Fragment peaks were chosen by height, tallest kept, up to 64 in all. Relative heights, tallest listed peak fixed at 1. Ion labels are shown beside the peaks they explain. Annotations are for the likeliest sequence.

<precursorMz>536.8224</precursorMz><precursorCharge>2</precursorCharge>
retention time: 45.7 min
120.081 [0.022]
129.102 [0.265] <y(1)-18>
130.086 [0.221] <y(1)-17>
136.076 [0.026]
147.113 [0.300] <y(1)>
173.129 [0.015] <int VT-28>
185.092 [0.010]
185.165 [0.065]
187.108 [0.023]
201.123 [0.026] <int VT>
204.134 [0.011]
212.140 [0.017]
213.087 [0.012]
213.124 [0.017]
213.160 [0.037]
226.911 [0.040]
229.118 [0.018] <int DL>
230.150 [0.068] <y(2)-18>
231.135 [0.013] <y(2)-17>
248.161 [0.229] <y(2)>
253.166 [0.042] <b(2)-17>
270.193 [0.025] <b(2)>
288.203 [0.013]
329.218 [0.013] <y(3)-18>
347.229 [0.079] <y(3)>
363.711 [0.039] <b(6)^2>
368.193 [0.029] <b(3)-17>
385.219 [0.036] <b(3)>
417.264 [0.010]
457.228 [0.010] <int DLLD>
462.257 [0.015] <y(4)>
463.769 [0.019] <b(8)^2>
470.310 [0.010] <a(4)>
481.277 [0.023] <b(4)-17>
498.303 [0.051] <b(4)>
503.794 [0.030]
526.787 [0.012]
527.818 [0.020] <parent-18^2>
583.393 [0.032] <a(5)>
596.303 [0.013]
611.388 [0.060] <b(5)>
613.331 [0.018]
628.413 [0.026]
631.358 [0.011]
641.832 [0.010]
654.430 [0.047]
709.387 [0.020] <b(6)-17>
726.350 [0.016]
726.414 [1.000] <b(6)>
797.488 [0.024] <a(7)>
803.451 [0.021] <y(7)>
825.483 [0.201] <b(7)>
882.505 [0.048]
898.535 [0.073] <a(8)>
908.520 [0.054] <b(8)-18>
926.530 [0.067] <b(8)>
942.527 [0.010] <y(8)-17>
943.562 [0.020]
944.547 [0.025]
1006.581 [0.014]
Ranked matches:
#1 IRDLLDVTK	near certain
Mods: none
Monoisotopic mass: 1071.6288 Da
Mass error: +1.3 ppm
Share of listed intensity explained: 84%
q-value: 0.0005
Protein: Kinesin heavy chain (P21613)
Protein positions: 142-150

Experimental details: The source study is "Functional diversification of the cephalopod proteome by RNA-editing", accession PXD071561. The sample was taken from Doryteuthis pealeii. The protein sample was treated with trypsin for digestion. The measurements used Orbitrap Exploris 480 as the mass spectrometer and HCD for fragmentation.